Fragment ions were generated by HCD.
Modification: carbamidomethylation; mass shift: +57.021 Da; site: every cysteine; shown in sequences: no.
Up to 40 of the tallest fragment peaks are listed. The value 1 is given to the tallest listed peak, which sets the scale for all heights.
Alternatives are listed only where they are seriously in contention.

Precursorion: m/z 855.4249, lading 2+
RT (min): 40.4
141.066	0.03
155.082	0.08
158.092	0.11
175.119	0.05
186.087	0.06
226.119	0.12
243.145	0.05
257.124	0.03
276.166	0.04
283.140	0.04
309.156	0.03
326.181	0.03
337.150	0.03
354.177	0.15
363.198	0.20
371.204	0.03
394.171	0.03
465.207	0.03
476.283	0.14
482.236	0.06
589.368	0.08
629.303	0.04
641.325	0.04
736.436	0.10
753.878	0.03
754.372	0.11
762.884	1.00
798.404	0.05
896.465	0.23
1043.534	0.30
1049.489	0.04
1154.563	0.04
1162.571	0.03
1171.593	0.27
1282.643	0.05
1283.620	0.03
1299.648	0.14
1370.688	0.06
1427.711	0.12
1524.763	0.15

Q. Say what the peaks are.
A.
762.884: y13(2+)
1043.534: y8
1171.593: y9
896.465: y7
363.198: y3
1524.763: y13
354.177: PGAQ internal
1299.648: y10
476.283: y4
226.119: APG internal
1427.711: y12
754.372: y13-17(2+)
158.092: a2
736.436: y6
589.368: y5
155.082: PG internal
482.236: PGAQQ internal
186.087: b2
1370.688: y11
798.404: y14(2+)
175.119: y1
283.140: b3
1154.563: y9-17
276.166: y2
629.303: PGAQQF internal
641.325: y10-18(2+)
257.124: QQ internal
394.171: b5-17
753.878: y13-18(2+)

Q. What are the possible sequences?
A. NAPGAQQFCFLLSTR
Confidence: 0.99

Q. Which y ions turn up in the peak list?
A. y1, y2, y3, y4, y5, y6, y7, y8, y9, y10, y11, y12, y13 and y14.

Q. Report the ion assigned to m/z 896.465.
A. The peak at m/z 896.465 is y7: the last 7 residues (CFLLSTR), charge 1+.

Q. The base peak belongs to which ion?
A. m/z 762.884 is identified as y13(2+), representing the last 13 residues (PGAQQFCFLLSTR), charge 2+.

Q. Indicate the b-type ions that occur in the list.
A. b2 and b3.